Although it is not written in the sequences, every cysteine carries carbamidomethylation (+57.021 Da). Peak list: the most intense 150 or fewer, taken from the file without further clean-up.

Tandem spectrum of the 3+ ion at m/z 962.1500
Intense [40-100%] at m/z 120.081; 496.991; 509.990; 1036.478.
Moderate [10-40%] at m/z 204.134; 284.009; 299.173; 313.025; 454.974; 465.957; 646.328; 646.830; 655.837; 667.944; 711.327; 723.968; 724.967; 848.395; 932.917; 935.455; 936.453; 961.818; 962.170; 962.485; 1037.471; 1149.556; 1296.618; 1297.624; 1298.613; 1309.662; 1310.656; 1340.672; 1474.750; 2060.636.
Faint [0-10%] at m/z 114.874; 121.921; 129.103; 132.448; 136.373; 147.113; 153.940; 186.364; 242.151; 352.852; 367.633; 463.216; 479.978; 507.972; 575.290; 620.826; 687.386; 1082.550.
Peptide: [+42.0106]-GALGISFTFFGTSFLFITSHFTSGDGK (90%)
Error: +5.6 ppm | Bond coverage: 8 of 26 | Source protein: Phosphatidylinositol polyphosphate 5-phosphatase type IV (INPP5E, Q9NRR6) | Protein's organism: Homo sapiens | Residues the ladder does not order: G1-L15, T18-S19, F21-T22, S23-D25
Marked peaks:
120.08	imm F
129.10	y1-H2O
147.11	y1
204.13	y2
242.15	ALG internal
463.22	y5
575.29	y11++
711.33	y7
848.40	y8
1036.48	y10
1149.56	y11
1296.62	y12
1297.62	y12 13C
1310.66	b13-H2O

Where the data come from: The sample was taken from Homo sapiens. enzyme=trypsin. Fragmentation was carried out by HCD.